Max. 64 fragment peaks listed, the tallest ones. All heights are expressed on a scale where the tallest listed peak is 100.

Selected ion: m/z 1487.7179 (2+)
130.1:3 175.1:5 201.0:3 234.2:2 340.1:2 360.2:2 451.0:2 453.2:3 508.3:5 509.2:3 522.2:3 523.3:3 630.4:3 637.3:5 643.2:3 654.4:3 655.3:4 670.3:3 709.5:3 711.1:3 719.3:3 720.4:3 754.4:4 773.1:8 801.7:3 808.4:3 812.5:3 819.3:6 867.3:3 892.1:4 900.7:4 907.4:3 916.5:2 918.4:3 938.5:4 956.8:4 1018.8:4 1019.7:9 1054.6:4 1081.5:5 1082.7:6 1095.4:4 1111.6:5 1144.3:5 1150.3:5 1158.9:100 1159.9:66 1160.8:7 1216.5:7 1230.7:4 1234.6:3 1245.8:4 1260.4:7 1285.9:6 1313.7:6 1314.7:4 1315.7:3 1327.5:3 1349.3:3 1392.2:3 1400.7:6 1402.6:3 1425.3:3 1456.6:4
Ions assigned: 175.1 (y1), 453.2 (y3), 508.3 (b4), 637.3 (b5-H2O), 655.3 (b5), 754.4 (b6), 819.3 (y6), 867.3 (b7), 918.4 (y7), 938.5 (b8), 1054.6 (y18²⁺), 1081.5 (y8)
Call: FMQTFVLAPEGSVPNKFYVHNDMFR (90%)
Elemental formula: C138H200N34O36S2
Monoisotopic mass: 2973.4306 Da
Matched intensity: 12%
Protein: Ras GTPase-activating protein-binding protein 2 (G3bp2, P97379)
Protein positions: 108-132
Protein's organism: Mus musculus
Observed mass: 2973.421 Da
Stretches of unproven order: F1-T4, P9-F17, H20-D22, M23-F24

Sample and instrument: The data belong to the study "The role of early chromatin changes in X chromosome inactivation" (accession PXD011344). Sample species: Mus musculus. The sample: strain: TX1072 female embryonic stem cell line or derived clone; material: embryonic stem cell nuclear extract; extract: anti-FLAG immunoprecipitation, on-bead digest. The peptides result from digestion with trypsin. Tandem mass spectra were obtained on Orbitrap Fusion by means of HCD fragmentation. Expect fragment mass errors of up to 0.5 m/z.